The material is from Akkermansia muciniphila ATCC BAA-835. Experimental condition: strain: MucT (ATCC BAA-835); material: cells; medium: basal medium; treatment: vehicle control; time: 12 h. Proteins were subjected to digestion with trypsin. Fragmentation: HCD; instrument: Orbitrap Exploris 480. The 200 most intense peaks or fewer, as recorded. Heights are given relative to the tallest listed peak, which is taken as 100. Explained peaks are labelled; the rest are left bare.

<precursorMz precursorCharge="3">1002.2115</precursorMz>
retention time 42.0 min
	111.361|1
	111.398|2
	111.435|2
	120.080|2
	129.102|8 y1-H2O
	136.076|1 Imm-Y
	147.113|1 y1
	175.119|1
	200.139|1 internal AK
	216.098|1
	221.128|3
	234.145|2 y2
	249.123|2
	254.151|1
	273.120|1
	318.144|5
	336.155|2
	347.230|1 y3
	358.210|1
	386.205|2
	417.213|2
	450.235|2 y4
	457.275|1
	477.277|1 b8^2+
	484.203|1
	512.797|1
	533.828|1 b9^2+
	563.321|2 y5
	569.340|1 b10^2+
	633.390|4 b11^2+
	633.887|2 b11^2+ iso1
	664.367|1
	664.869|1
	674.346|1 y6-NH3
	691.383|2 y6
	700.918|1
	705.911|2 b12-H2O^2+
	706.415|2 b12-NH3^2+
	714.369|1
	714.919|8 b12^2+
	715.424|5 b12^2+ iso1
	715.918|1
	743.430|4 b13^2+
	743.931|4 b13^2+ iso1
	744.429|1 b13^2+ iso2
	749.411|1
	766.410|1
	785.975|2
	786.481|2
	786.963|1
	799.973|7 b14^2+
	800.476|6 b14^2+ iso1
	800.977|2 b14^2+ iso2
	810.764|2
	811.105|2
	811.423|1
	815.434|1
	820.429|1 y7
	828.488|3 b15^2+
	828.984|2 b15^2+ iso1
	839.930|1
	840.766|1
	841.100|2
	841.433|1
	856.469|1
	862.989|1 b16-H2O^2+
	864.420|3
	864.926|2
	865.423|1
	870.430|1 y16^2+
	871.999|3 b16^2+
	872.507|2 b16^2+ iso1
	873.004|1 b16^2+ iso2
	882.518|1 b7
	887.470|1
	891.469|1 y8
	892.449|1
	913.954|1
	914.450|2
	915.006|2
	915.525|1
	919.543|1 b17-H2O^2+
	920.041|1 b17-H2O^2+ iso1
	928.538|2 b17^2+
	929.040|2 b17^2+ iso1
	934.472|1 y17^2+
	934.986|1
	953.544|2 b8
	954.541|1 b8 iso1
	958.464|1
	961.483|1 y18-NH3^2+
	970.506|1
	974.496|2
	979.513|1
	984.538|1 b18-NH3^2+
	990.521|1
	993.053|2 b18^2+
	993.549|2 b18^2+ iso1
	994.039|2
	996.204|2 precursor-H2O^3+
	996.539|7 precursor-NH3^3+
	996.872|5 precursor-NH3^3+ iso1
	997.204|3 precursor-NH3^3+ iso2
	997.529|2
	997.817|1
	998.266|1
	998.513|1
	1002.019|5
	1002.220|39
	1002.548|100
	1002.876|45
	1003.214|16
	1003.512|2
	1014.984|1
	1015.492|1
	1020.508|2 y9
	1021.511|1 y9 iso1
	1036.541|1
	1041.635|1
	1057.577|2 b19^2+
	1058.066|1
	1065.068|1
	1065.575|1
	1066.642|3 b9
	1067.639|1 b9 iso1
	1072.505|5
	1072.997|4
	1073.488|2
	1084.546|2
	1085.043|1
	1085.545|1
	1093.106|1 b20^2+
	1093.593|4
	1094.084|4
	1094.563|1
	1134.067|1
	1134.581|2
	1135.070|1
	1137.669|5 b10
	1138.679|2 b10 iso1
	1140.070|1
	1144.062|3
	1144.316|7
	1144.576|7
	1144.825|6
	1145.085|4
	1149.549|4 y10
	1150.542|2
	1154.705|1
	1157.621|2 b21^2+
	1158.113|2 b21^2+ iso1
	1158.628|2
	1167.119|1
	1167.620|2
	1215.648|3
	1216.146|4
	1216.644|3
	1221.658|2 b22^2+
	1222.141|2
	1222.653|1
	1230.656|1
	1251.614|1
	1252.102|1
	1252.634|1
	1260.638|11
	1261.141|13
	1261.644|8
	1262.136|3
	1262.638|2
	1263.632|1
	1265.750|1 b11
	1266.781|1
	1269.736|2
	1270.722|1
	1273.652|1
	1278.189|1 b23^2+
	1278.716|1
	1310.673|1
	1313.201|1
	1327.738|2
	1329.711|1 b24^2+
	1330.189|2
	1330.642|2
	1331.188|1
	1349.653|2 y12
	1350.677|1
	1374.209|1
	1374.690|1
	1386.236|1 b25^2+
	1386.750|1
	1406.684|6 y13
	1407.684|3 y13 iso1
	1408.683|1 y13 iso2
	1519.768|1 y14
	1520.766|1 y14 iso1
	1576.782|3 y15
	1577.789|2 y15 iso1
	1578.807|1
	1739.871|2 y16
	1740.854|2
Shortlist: {"RIKQINEALAKYGIGSIEEAEQLCLSK": "99%"}
PTMs: none
Elemental formula: C131H222N36O42S
Calculated mass: 3003.6063 Da
Intensity explained: 29%
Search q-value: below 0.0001
Protein's organism: Akkermansia muciniphila